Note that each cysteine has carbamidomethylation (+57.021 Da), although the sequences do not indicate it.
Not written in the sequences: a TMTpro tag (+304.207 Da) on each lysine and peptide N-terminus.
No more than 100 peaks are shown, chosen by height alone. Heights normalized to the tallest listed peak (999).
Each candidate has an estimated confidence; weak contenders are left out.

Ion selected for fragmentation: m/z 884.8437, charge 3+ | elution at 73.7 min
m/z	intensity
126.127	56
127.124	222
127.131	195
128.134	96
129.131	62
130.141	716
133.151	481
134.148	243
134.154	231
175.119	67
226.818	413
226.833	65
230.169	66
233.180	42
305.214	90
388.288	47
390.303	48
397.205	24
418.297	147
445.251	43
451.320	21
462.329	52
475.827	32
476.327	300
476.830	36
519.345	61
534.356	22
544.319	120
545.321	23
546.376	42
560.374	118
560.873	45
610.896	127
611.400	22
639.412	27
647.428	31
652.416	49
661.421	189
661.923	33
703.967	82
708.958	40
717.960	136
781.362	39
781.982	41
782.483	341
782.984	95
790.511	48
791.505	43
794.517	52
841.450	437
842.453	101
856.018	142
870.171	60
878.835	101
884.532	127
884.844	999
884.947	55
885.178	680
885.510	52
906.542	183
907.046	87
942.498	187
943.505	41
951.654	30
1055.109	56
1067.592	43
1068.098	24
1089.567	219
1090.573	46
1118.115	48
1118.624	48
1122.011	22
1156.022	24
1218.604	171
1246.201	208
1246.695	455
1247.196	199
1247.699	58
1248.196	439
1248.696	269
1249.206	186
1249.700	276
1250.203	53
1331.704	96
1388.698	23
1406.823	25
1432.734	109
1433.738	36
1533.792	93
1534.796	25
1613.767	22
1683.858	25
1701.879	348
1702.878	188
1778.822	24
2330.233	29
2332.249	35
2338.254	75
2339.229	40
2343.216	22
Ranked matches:
1) LTKPATTLEFTPAEVAAQR - very strong
Modified residues: only the fixed ones
Chemical formula: C107[13C]14H200N26[15N]4O35
Mass error: -1.9 ppm
Bonds covered: 13 of 18
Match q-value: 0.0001
Observed mass: 2651.509 Da
Stretches of unproven order: P4-A5, P12-E14, A16-Q18
Fragment annotation: precursor^3 884.844, reporter ion 130.141, precursor^3 13C 885.178, reporter ion 133.151, y8 841.450, y16 1701.879, b9^2 782.483, b3^2 476.327, reporter ion 134.148, reporter ion 134.154, reporter ion 127.124, y10 1089.567, reporter ion 127.131, b7^2 661.421, y16 13C 1702.878, y9 942.498, b11^2 906.542, y11 1218.604, b1 418.297, b10^2 856.018, b8^2 717.960, b6^2 610.896, y5 544.319, b5^2 560.374, y13 1432.734, y8 13C 842.453, precursor-H2O^3 878.835, y12 1331.704, reporter ion 128.134, b9^2 13C 782.984, y14 1533.792, cleaved tag 305.214, b11^2 13C 907.046, y1 175.119, reporter ion 129.131, b2 519.345, b14^2 1055.109, reporter ion 126.127, precursor^3 13C2 885.510, b7-H2O^2 652.416, a1 390.303, y18^2 13C 1118.624, y18^2 1118.115, y10 13C 1090.573, b5^2 13C 560.873, y4 445.251, y17^2 1067.592, y9 13C 943.505, b8-H2O^2 708.958, y13 13C 1433.738, b3^2 13C 476.830, b7^2 13C 661.923, b3 951.654, y14 13C 1534.796, y16-H2O 1683.858, y17^2 13C 1068.098, int(PAEV) 397.205, y5 13C 545.321, b6^2 13C 611.400, int(TK) 534.356

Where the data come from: Protease used: trypsin. Measurements were performed with Orbitrap Fusion Lumos as the instrument.